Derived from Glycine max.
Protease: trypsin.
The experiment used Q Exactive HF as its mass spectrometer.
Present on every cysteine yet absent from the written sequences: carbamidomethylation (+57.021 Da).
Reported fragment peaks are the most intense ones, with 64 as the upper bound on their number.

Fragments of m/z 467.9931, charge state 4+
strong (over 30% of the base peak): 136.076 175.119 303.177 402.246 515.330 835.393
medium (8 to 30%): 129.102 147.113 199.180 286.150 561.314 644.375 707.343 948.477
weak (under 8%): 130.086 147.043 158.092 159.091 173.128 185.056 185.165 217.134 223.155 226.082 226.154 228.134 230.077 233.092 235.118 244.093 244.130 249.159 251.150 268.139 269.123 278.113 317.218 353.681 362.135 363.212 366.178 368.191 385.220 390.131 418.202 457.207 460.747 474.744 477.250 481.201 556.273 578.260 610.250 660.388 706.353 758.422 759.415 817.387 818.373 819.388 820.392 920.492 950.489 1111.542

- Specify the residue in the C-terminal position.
  R, arginine.

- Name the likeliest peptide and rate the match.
  #1 KPHLDDEIYNELVQR, confident

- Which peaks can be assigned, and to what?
  imm Y = 136.076, y1-17 = 158.092, y1 = 175.119, int HL-28 = 223.155, int NE-18 = 226.082, b2 = 226.154, int VQ = 228.134, int PH = 235.118, int NE = 244.093, int HL = 251.150, int YN = 278.113, y2-17 = 286.150, y2 = 303.177, b6(2+) = 353.681, b3 = 363.212, int HLD = 366.178, y3-17 = 385.220, y3 = 402.246, b7(2+) = 418.202, b8(2+) = 474.744, int HLDD = 481.201, y4 = 515.330, b9(2+) = 556.273, int PHLDD = 578.260, y5 = 644.375, b6 = 706.353, y6 = 758.422, b7-18 = 817.387, b7-17 = 818.373, b7 = 835.393, b8 = 948.477, b9 = 1111.542

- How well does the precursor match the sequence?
  Theoretical m/z = 467.9930, thus error = +0.3 ppm.

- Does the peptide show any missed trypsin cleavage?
  No, none.